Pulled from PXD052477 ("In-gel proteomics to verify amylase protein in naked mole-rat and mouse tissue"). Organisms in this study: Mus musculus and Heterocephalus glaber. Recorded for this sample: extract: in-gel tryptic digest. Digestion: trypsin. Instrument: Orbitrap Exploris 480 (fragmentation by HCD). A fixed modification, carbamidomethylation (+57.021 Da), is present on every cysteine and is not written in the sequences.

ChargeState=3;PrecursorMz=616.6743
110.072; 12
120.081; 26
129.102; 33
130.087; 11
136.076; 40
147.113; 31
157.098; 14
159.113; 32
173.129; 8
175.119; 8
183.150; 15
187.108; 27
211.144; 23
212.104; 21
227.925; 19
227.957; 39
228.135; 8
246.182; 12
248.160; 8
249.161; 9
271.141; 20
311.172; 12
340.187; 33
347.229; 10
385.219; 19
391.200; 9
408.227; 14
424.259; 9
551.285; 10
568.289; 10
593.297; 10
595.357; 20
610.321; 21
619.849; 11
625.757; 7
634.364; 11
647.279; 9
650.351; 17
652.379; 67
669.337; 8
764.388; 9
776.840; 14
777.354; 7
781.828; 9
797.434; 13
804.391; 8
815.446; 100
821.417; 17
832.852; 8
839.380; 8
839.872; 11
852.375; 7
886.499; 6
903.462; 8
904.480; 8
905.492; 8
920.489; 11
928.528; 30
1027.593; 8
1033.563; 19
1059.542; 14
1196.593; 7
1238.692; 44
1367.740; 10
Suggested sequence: VGNPLEPNVLYGPLHTK
Confidence: 0.99
Modified residues: none
Formula: C85H134N22O24
Monoisotopic mass: 1846.9941 Da
Precursor error: +3.7 ppm
Intensity explained: 68%
Species: Heterocephalus glaber
Precursor neutral mass: 1847.001 Da
Residues whose order the peaks leave open: V1-G2, P4-L5, P7-N8, P13-L14
Annotated peaks:
815.45: y(7)
652.38: y(6)
1238.69: y(11)
136.08: immonium Y
340.19: internal PLE
129.10: a(2)
147.11: y(1)
928.53: y(8)
211.14: internal PL
610.32: b(6)
212.10: internal NP
595.36: y(5)
271.14: b(3)
1033.56: b(10)
385.22: y(3)
821.42: b(8)
650.35: internal PLEPNV
183.15: internal PL-CO
157.10: b(2)
408.23: y(7)++
797.43: y(7)-H2O
110.07: immonium H
311.17: internal PNV
130.09: y(1)-NH3
634.36: y(6)-H2O
619.85: y(11)++
920.49: b(9)
551.29: internal PLEPN
593.30: b(6)-NH3
1367.74: y(12)
424.26: internal PNVL
1027.59: y(9)
804.39: b(8)-NH3
903.46: b(9)-NH3
248.16: y(2)